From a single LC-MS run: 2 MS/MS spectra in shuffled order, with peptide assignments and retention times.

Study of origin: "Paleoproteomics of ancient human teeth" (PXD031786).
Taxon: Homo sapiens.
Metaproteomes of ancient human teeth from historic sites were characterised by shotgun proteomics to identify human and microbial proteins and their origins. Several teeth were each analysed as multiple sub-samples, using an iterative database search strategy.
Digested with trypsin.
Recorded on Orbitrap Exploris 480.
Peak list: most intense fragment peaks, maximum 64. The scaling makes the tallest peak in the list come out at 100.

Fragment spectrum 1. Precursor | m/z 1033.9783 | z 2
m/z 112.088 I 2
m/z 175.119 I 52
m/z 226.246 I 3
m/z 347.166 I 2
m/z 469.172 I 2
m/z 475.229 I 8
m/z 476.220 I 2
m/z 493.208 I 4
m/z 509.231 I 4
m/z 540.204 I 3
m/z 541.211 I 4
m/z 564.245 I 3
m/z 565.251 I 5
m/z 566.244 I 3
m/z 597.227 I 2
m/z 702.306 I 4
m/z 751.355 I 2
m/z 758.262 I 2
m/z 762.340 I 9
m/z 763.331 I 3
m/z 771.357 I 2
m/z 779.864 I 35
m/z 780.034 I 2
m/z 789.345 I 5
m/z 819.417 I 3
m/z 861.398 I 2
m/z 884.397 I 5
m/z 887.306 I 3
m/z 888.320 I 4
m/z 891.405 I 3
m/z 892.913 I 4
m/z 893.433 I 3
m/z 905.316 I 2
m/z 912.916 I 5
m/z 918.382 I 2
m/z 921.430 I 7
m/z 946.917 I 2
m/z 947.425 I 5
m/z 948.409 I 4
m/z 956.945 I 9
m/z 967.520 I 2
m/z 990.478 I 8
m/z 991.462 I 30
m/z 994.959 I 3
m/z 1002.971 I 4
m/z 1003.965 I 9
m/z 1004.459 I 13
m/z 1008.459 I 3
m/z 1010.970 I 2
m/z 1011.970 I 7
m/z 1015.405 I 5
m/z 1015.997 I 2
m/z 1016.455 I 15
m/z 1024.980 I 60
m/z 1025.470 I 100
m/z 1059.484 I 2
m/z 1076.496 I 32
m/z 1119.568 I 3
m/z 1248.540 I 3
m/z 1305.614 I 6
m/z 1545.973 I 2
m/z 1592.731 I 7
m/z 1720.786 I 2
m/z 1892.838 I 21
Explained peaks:
y(1)+ +R 175.119
y(3)+ +GD 347.166
y(4)+ +Q 475.229
y(7)+ +TGE 762.340
y(9)+ +GE 948.409
y(10)+ +K 1076.496
y(12)+ +GD 1248.540
y(14)++ +PR 751.355
y(15)++ +G 779.864
y(17)++ +PQ[Deamidated] 892.913
y(18)++ +G 921.430
y(19)++ +A 956.945
b(6)+ 509.231
b(9)+ +GPR 819.417
b(11)+ +GD 991.462
b(12)+ +K 1119.568
b(14)+ +GE 1305.614
b(17)+ +TGE 1592.731
b(18)+ +Q 1720.786
b(20)+ +GD 1892.838
b(20)++ 946.917
y(10)-NH3+ 1059.484
y(15)-NH3++ 771.357
y(17)-NH3++ 884.397
y(18)-NH3++ 912.916
parent-H2O++ 1024.980
parent-NH3++ 1025.470
imm(R-NH3) 112.088
b(20)++ 13C 947.425
Top candidate: GPAGPQ[Deamidated]GPRGDKGETGEQGDR (confidence 0.98)
Elution time: 6.3 minutes

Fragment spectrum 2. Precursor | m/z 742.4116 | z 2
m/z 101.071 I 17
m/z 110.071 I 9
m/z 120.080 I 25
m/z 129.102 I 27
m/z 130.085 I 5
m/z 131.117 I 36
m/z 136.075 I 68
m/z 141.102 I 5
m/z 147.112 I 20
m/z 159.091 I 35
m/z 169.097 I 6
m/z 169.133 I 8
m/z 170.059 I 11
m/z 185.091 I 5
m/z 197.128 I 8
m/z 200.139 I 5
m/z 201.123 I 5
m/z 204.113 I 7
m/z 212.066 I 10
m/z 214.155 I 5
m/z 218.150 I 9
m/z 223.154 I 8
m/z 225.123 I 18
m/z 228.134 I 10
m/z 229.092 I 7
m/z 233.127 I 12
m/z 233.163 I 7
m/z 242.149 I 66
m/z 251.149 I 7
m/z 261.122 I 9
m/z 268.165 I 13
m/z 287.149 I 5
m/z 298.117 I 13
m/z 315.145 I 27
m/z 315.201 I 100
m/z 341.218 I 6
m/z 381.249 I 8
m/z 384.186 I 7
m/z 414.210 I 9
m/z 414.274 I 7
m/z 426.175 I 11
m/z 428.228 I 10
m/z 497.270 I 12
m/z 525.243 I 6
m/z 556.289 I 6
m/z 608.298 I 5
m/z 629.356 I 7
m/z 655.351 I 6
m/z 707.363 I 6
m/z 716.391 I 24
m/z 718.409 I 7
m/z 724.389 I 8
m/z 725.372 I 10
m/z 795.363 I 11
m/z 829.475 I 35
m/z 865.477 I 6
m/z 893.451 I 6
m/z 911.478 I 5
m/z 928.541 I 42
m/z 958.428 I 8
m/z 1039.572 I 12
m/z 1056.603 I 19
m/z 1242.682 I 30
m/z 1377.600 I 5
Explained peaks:
y(1)+ +K 147.112
y(2)+ +A 218.150
y(3)+ +P 315.201
y(4)+ +V 414.274
y(6)+ +NT 629.356
y(7)+ +S 716.391
y(8)+ +L 829.475
y(9)+ +V 928.541
y(10)+ +Q 1056.603
y(11)+ +W 1242.682
b(2)+ +LQ 242.149
b(3)+ +W 428.228
b(4)+ +Q 556.289
b(5)+ +V 655.351
y(1)-H2O+ 129.102
y(1)-NH3+ 130.085
y(2)-H2O+ 200.139
y(2)-NH3+ 201.123
y(10)-NH3+ 1039.572
b(2)-NH3+ 225.123
a(2)+ 214.155
internal PA-CO 141.102
internal PA 169.097
internal VP-CO 169.133
internal VP 197.128
internal QV 228.134
internal VPA 268.165
internal QW-CO 287.149
internal QW 315.145
internal QVL 341.218
internal WQV 414.210
imm(Q) 101.071
imm(W) 159.091
Top candidate: LQWQVLSNTVPAK (confidence 0.90)
Elution time: 29.5 minutes